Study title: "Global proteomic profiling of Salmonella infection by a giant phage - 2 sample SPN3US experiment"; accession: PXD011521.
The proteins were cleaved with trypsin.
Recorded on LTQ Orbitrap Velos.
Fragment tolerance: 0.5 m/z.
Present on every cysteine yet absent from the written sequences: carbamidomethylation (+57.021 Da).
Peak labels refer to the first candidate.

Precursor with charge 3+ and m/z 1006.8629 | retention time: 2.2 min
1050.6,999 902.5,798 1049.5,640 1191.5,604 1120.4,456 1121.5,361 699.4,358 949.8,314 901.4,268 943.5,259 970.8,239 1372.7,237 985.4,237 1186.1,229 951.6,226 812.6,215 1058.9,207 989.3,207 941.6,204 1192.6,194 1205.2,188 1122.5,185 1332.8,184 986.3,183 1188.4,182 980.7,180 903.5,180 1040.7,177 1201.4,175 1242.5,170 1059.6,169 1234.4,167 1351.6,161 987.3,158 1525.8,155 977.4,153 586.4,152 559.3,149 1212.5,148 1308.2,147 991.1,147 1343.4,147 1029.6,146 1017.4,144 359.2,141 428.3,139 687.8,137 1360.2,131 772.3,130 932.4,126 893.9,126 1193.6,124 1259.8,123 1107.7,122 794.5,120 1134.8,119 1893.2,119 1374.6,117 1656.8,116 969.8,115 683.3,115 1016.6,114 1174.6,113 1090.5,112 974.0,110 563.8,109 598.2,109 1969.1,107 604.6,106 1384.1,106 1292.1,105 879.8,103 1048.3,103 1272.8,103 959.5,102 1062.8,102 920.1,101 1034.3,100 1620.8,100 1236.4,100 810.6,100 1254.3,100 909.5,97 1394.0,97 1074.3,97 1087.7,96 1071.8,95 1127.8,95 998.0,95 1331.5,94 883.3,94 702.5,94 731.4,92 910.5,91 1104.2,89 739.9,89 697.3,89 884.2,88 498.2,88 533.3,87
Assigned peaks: y(3) +PDK at 359.2; y(5) +EA at 559.3; y(8) +PFV at 902.5; y(9) +F at 1049.5; y(10) +A at 1120.4; y(11) +A at 1191.5; y(21)²⁺ at 1104.2; b(6) at 586.4; b(7) +I at 699.4; b(8) +L at 812.6; b(10) +QM[Oxidation] at 1087.7; b(12) +TA at 1259.8; b(13) +L at 1372.7; b(19)²⁺ at 949.8; b(20)²⁺ +A at 985.4; b(22)²⁺ +FP at 1107.7; y(11)-NH3 at 1174.6; b(8)-H2O at 794.5; b(12)-NH3 at 1242.5; y(8) M+1 at 903.5; y(10) M+1 at 1121.5; y(11) M+1 at 1192.6
Proposed peptides:
1. TNLASVILQM[Oxidation]TALGLGDIAAFPFVEAPDK (90%)
Molecular formula: C137H220N32O42S | Precursor error: -3.8 ppm | Intensity explained: 34% | Bond coverage: 13 of 28 | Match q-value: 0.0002 | Precursor neutral mass: 3017.567 Da | Residues the ladder does not order: T1-V6, Q9-M10, T11-A12, G14-I18, F23-V24, E25-A26, P27-K29